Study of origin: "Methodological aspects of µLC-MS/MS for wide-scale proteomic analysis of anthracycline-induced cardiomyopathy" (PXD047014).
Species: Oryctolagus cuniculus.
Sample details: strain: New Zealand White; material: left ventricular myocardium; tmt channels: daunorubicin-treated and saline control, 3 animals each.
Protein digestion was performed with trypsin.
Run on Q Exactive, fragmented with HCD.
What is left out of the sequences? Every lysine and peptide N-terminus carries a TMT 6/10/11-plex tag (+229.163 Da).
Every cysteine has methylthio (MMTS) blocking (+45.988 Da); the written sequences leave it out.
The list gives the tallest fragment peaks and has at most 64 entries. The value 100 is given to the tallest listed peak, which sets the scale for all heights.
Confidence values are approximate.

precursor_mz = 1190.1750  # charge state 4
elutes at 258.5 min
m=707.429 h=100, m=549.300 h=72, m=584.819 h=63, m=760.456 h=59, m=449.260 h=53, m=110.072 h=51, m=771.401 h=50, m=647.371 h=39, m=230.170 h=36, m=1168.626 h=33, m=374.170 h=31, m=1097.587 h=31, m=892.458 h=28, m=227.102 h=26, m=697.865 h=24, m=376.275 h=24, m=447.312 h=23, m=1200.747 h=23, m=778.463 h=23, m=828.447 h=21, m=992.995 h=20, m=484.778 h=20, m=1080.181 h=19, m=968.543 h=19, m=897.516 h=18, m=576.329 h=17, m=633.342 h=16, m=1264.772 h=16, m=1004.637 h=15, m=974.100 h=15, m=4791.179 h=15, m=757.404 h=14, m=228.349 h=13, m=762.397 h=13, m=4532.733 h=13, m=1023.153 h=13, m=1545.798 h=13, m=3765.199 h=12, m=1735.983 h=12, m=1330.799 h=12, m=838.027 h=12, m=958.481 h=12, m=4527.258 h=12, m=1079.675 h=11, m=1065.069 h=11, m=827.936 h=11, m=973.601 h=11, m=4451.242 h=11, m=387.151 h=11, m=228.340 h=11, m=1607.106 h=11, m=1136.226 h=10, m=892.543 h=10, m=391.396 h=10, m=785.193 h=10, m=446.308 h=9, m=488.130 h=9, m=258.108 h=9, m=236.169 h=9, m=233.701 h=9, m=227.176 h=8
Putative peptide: QFAAIHAEAPEFIEMSVEQEILVTGIKVVDLLAPYAK, highly likely
Mods: only the fixed ones
Chemical formula: C212[13C]12H357N46[15N]3O61S
Error: +7.0 ppm
Intensity explained: 81%
Bonds covered: 24 of 36
Order taken from the database: Q1-A3, M15-E18, T24-I26, K27-D30, P34-Y35
Identified fragments: 707.429: y4, 549.300: b8++, 584.819: b9++, 760.456: b5, 449.260: b6++, 110.072: H immonium, 771.401: b12++, 647.371: b4, 230.170: cleaved tag, 1168.626: b9, 374.170: internal PEF, 1097.587: b8, 892.458: b14++, 227.102: internal PE, 697.865: b11++, 376.275: y1, 447.312: y2, 1200.747: y18++, 778.463: y5, 992.995: b16-NH3++, 484.778: b7++, 1080.181: y16++ 13C, 968.543: b7, 897.516: b6, 576.329: b3, 633.342: b10++, 1264.772: y19++, 1004.637: y7, 974.100: y14++ 13C, 762.397: b12-H2O++, 1023.153: y15++, 838.027: y11++, 1079.675: y16++, 827.936: b13++, 973.601: y14++, 387.151: internal EQE, 1136.226: y17++, 258.108: internal EQ, 227.176: internal IL